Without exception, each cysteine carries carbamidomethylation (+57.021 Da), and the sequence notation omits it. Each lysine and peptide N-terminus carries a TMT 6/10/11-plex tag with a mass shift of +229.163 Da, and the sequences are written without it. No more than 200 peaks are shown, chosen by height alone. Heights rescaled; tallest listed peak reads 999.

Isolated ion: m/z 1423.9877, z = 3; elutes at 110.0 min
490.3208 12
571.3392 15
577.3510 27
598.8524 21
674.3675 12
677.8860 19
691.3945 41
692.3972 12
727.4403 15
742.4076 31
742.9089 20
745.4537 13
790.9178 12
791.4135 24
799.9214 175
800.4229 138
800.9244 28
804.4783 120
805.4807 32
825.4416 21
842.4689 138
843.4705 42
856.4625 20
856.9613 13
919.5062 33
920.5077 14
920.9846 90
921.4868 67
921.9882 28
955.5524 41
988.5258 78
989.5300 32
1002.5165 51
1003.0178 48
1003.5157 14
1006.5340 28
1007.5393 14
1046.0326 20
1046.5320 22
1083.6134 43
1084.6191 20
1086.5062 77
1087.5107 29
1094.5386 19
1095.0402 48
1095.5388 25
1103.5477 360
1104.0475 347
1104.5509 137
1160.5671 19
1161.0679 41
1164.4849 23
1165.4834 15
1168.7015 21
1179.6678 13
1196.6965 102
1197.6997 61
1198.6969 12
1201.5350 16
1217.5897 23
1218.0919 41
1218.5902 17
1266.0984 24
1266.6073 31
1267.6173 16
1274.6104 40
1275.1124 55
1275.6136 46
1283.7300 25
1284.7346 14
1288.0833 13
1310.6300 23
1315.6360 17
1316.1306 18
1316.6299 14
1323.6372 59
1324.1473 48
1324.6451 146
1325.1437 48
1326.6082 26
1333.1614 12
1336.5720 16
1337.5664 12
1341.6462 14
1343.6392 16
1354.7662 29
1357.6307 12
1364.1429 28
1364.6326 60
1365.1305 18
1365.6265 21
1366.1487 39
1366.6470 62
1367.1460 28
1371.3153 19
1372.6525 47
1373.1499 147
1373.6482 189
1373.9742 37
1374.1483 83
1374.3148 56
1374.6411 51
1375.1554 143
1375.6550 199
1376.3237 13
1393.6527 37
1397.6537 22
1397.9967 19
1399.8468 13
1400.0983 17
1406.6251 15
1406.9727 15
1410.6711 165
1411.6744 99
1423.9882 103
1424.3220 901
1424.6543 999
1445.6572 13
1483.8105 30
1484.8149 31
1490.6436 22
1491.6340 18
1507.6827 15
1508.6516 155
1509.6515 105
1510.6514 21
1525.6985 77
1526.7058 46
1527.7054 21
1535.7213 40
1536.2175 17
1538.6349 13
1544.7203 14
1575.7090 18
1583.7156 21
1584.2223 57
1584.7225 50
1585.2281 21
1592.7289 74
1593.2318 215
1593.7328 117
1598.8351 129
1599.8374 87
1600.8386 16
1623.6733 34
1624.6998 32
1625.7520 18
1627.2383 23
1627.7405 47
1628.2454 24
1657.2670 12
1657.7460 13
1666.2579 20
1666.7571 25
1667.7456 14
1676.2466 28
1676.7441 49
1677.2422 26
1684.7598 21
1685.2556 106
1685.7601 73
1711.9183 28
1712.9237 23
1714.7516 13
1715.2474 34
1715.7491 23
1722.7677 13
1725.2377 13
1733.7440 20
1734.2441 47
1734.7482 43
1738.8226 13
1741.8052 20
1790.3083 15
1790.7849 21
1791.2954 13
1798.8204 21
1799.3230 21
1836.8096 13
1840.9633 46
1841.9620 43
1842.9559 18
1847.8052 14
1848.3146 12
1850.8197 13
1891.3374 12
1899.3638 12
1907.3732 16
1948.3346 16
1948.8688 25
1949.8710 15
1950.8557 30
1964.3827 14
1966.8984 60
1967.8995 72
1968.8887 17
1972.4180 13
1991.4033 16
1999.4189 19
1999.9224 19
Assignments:
y2: 490.3208
b3: 571.3392
y3: 577.3510
b8++: 598.8524
y4-NH3: 674.3675
b10++: 677.8860
y4: 691.3945
y4 M+1: 692.3972
b4: 727.4403
b11++: 742.4076
b11++ M+1: 742.9089
b12-H2O++: 790.9178
b12-NH3++: 791.4135
b12++: 799.9214
b12++ M+1: 800.4229
b12++ M+2: 800.9244
y5: 804.4783
y5 M+1: 805.4807
b5-NH3: 825.4416
b5: 842.4689
b5 M+1: 843.4705
b13++: 856.4625
b13++ M+1: 856.9613
y6: 919.5062
y6 M+1: 920.5077
b14++: 920.9846
b14++ M+1: 921.4868
b14++ M+2: 921.9882
b6: 955.5524
y7-H3PO4: 988.5258
y7-H3PO4 M+1: 989.5300
b15++: 1002.5165
b15++ M+1: 1003.0178
b15++ M+2: 1003.5157
b16++: 1046.0326
b16++ M+1: 1046.5320
b7: 1083.6134
b7 M+1: 1084.6191
y7: 1086.5062
y7 M+1: 1087.5107
b17-H2O++: 1094.5386
b17-NH3++: 1095.0402
b17-NH3++ M+1: 1095.5388
b17++: 1103.5477
b17++ M+1: 1104.0475
b17++ M+2: 1104.5509
b18++: 1160.5671
b18++ M+1: 1161.0679
a8: 1168.7015
b8-NH3: 1179.6678
b8: 1196.6965
b8 M+1: 1197.6997
b8 M+2: 1198.6969
y8: 1201.5350
b19++: 1217.5897
b19++ M+1: 1218.0919
b19++ M+2: 1218.5902
b20-NH3++: 1266.0984
b20-NH3++ M+1: 1266.6073
b20++: 1274.6104
b20++ M+1: 1275.1124
b20++ M+2: 1275.6136
b9: 1283.7300
b9 M+1: 1284.7346
b21-NH3++: 1315.6360
b21-NH3++ M+1: 1316.1306
b21-NH3++ M+2: 1316.6299
y10-H3PO4: 1323.6372
y21++: 1336.5720
b10: 1354.7662
b22-H2O++: 1372.6525
b22-NH3++: 1373.1499
b22-NH3++ M+1: 1373.6482
b22-NH3++ M+2: 1374.1483
b22-NH3++ M+3: 1374.6411
y11-H3PO4: 1410.6711
y11-H3PO4 M+1: 1411.6744
prec+++: 1423.9882
b11: 1483.8105
b11 M+1: 1484.8149
y11-H2O: 1490.6436
y11-H2O M+1: 1491.6340
y11: 1508.6516
y11 M+1: 1509.6515
y11 M+2: 1510.6514
y12-H3PO4: 1525.6985
y12-H3PO4 M+1: 1526.7058
y12-H3PO4 M+2: 1527.7054
b26-H2O++: 1583.7156
b26-NH3++: 1584.2223
b26-NH3++ M+1: 1584.7225
b26-NH3++ M+2: 1585.2281
b26++: 1592.7289
b26++ M+1: 1593.2318
b26++ M+2: 1593.7328
b12: 1598.8351
b12 M+1: 1599.8374
b12 M+2: 1600.8386
y12: 1623.6733
b27-H3PO4++: 1627.2383
b27-H3PO4++ M+1: 1627.7405
b27-H3PO4++ M+2: 1628.2454
b28-H3PO4++: 1684.7598
b13: 1711.9183
b13 M+1: 1712.9237
y28++: 1714.7516
y28++ M+1: 1715.2474
y28++ M+2: 1715.7491
b28-NH3++: 1725.2377
b28++: 1733.7440
b28++ M+1: 1734.2441
b28++ M+2: 1734.7482
y14-H3PO4: 1738.8226
b14: 1840.9633
b14 M+1: 1841.9620
b14 M+2: 1842.9559
y16-H3PO4: 1966.8984
y16-H3PO4 M+1: 1967.8995
y16-H3PO4 M+2: 1968.8887
Proposed peptide: NNIRDIQISAEDLEYSDNNNVDSGYDS(+79.97)DINSNK (confident)
Error: +0.6 ppm; Explained intensity: 60%; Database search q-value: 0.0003; Order not fixed by the main ion series: N1-I3, S23-Y25, N32-K33

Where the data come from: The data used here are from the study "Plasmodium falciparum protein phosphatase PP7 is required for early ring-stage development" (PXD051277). The biological material was derived from Plasmodium falciparum 3D7. Sample details: strain: 3D7 DiCre PP7-HA:loxP; material: schizonts (saponin-lysed parasite pellet); medium: RPMI 1640 with Albumax II in human erythrocytes; extract: SMOAC phosphopeptide enrichment, basic reversed-phase fractionation; tmt channels: vehicle (DMSO) vs rapamycin-induced PP7 disruption, 5 each; fraction: fraction 4. Protease for the digest: trypsin. Acquisition: CID on Orbitrap Eclipse.